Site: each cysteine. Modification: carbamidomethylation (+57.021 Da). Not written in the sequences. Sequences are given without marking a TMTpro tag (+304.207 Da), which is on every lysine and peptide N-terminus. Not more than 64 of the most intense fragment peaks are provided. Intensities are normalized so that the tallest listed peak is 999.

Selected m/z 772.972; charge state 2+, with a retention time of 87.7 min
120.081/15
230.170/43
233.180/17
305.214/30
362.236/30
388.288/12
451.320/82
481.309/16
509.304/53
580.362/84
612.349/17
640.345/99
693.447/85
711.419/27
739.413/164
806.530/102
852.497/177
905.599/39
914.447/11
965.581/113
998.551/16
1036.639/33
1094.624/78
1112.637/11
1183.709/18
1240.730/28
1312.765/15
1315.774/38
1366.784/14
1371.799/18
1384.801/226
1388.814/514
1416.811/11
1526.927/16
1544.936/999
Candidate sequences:
- GFMVLIEK, 99%
Modified residues: only the fixed ones
Formula: C60[13C]14H123N11[15N]4O17S
Intensity explained: 70%
Bonds covered: 7 of 7
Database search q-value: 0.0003
Observed mass: 1543.929 Da
Order not fixed by the main ion series: none
Identified fragments: 451.320 [y1] | 580.362 [y2] | 693.447 [y3] | 806.530 [y4] | 905.599 [y5] | 1036.639 [y6] | 1183.709 [y7] | 362.236 [b1] | 509.304 [b2] | 640.345 [b3] | 739.413 [b4] | 852.497 [b5] | 965.581 [b6] | 1094.624 [b7] | 481.309 [a2] | 612.349 [a3] | 711.419 [a4] | 1544.936 [prec] | 120.081 [imm F] | 305.214 [whole tag]

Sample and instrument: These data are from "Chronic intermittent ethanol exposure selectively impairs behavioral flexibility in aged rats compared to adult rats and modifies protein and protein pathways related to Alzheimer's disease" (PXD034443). Taxonomy: Rattus norvegicus. Sample conditions: material: hippocampus; time: young adult (8 weeks old at start); tmt mix: ethanol gavage and water gavage rats; fraction: 18. The protease here was trypsin. Acquisition was done on Q Exactive HF.